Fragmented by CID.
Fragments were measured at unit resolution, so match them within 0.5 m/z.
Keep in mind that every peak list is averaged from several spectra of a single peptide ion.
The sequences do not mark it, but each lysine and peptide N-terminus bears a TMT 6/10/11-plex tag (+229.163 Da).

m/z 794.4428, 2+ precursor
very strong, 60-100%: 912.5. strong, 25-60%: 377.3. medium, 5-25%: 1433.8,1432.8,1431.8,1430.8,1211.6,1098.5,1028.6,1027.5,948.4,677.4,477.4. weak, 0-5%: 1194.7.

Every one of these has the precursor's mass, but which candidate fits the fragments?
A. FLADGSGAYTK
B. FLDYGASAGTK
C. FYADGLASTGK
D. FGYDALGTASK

The peptide is FLADGSGAYTK (A).

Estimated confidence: 0.99
Peak labels:
| m/z | ion |
|---|---|
| 377.3 | b1 |
| 477.4 | y2 |
| 912.5 | y7 |
| 948.4 | b8 |
| 1027.5 | y8 |
| 1028.6 | y8 M+1 |
| 1098.5 | y9 |
| 1211.6 | y10 |